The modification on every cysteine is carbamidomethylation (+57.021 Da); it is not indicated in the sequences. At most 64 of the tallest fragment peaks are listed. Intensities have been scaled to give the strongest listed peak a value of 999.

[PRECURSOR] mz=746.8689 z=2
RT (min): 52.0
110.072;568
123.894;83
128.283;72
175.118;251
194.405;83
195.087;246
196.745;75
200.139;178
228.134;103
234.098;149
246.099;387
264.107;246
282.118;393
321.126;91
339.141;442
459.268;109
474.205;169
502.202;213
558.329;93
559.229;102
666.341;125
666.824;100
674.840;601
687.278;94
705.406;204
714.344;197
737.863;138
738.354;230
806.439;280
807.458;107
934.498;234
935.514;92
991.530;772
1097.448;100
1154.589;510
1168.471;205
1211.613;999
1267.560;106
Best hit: GSHGYGQTFVNAVR, 99%
PTMs: none
Monoisotopic mass: 1491.7219 Da
Intensity explained: 78%
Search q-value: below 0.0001
Protein: Acylaminoacyl-peptidase (BATR1942_13940, A0ABM5M0R1)
Protein positions: 470-483
Matched peaks:
110.072: immonium H
175.118: y1+
195.087: int. HG
264.107: b3-H2O+
282.118: b3+
321.126: b4-H2O+
339.141: b4+
459.268: y4+
474.205: a5+
502.202: b5+
558.329: y5+
559.229: b6+
666.341: y12-NH3++
674.840: y12++
687.278: b7+
705.406: y6+
737.863: precursor-H2O++
738.354: precursor-NH3++
806.439: y7+
934.498: y8+
991.530: y9+
1154.589: y10+
1211.613: y11+

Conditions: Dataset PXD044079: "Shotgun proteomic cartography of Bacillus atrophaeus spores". Organism of origin: Bacillus atrophaeus ATCC 9372. The sample: strain: ATCC 9372; material: spores; extract: SDS-PAGE single band, trypsin digest. Digest: trypsin. Acquisition instrument: Q Exactive HF.